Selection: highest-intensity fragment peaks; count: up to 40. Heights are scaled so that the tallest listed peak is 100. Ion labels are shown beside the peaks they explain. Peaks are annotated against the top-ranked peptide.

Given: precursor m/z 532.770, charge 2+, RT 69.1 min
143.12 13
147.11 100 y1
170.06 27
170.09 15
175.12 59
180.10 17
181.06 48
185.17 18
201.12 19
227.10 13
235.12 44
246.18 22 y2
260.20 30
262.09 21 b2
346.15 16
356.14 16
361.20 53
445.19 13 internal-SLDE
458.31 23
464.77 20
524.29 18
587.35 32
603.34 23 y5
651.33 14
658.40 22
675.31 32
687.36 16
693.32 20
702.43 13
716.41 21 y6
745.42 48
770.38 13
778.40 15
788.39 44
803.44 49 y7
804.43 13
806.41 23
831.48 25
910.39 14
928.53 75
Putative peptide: NM(+15.99)SLDEIVK
Probability correct: 0.99
Not ruled out: nothing close
Modifications: oxidation on M2
Molecular formula: C44H77N11O17S
Calculated monoisotopic mass: 1063.5220 Da
Explained intensity: 22%
Bonds covered: 5 of 8
Protein match: Carbamoyl-phosphate synthase [ammonia], mitochondrial (Cps1, P07756)
Taxon: Rattus norvegicus
Order not shown by the fragments: N1-M2, D5-I7

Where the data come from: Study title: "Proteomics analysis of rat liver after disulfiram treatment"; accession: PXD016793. The biological material was derived from Rattus norvegicus. Sample conditions: strain: Sprague-Dawley; material: liver; treatment: none (standard diet alone); dose: 0 mg/kg body weight; medium: standard diet; time: 12 weeks. The digestion used trypsin. Fragmentation: HCD; instrument: Q Exactive.